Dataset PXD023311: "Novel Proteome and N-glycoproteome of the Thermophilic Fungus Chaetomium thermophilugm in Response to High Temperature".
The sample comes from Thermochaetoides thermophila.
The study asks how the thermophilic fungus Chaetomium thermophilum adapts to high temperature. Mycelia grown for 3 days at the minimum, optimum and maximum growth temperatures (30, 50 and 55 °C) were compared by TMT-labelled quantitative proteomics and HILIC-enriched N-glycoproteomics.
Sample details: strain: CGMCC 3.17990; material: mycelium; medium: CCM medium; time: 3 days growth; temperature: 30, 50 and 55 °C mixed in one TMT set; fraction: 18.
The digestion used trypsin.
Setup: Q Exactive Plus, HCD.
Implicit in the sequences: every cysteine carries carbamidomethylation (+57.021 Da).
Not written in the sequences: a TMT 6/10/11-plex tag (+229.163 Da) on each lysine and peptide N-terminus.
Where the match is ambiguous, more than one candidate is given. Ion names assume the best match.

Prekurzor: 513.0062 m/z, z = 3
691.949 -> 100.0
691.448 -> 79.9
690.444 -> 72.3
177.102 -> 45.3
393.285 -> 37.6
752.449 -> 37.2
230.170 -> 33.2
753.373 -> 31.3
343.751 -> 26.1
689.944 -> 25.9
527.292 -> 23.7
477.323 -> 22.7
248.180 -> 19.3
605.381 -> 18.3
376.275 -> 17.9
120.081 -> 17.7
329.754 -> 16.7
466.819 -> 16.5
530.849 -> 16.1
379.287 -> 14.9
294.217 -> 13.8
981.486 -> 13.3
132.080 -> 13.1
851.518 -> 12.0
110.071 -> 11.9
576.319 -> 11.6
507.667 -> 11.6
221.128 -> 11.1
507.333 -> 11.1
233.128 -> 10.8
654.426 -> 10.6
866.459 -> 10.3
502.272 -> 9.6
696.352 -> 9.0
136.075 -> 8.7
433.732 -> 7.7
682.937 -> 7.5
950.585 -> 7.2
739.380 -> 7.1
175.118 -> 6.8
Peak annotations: 393.285 b3^2, 752.449 y4, 230.170 intact tag, 343.751 b2^2, 477.323 y2, 605.381 y3, 376.275 y1, 120.081 imm. F, 466.819 b4^2, 530.849 b5^2, 294.217 b1^2, 851.518 y5, 507.667 p-NH3^3 iso1, 507.333 p-NH3^3, 950.585 y6
Proposed sequence: KVVFQTK
Est. probability: 99%
Mass error: -2.6 ppm; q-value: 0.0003; Protein: Peroxisomal hydratase-dehydrogenase-epimerase (CTHT_0039010, G0S3V4); Taxon: Chaetomium thermophilum; Neutral mass: 1535.997 Da